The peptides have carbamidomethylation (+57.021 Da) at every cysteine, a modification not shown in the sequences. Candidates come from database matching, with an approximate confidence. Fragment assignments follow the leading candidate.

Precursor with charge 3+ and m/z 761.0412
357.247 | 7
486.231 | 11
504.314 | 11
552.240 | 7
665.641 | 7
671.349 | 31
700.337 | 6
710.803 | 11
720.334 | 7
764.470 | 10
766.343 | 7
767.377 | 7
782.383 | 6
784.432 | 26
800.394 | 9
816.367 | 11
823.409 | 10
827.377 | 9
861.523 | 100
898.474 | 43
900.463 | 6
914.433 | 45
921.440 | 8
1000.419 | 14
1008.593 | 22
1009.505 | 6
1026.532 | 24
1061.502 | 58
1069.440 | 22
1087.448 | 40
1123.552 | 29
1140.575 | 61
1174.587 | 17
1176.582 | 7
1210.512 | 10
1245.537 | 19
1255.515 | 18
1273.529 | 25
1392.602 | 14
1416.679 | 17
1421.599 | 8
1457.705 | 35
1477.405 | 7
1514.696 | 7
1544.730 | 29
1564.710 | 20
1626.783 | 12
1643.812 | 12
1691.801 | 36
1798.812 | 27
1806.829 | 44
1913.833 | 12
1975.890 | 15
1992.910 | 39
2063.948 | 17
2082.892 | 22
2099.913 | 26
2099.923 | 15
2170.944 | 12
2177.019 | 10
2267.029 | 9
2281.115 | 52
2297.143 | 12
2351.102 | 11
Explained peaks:
- y3, 357.25
- y4, 504.31
- y6, 764.47
- y7, 861.52
- y8, 1008.59
- b5, 552.24
- b9, 1000.42
- b10, 1087.45
- b11, 1273.53
- b12++, 710.80
- b10-H2O, 1069.44
- b11-H2O, 1255.52
- a11, 1245.54
- p, 2281.12
Likeliest peptide: PETHSPGM(ox)FSWFPIFFPIK (likely, 65%); else PETHSP(ox)GMFSWFPIFFPIK (unlikely, 20%)
From protein: Protein arginine N-methyltransferase 5 (Prmt5, Q8CIG8)
Measured neutral mass: 2280.102 Da

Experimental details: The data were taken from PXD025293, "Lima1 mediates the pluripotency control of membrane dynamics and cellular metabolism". Species of origin: Mus musculus. The sample: treatment: proximity-dependent biotinylation of Lima1 interactors; extract: anti-biotin antibody enrichment of biotinylated peptides. The proteins had been digested by trypsin. Instrument for these spectra: timsTOF Pro. Processing: isotope clusters collapsed and converted to charge 1; other peaks left as measured.